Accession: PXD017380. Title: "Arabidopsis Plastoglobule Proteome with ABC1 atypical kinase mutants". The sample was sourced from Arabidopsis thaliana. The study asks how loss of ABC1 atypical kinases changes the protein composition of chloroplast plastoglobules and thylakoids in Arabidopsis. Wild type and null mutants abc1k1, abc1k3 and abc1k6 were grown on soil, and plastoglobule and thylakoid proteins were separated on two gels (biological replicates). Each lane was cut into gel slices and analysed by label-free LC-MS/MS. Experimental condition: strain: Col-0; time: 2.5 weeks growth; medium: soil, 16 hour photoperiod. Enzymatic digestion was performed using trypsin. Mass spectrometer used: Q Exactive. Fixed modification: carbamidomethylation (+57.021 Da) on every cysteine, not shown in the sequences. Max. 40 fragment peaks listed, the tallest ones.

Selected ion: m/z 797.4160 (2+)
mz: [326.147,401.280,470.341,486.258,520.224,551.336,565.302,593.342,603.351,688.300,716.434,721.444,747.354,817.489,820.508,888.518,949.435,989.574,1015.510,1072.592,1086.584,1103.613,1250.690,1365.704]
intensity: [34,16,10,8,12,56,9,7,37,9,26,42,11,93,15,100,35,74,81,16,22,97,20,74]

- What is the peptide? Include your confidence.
    EVDFNTATLSDILR (99%)

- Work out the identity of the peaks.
  y8: 888.52
y10: 1103.61
y7: 817.49
y9: 989.57
y12: 1365.70
y5: 603.35
y6: 716.43
y10-NH3: 1086.58
y11: 1250.69
y3: 401.28
b6-H2O: 688.30

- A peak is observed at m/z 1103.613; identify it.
  The signal at m/z 1103.613 corresponds to y10, namely the last 10 residues (NTATLSDILR), charge 1+.

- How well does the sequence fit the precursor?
  The theoretical value, m/z 797.4096, yields a relative error of +8.1 ppm.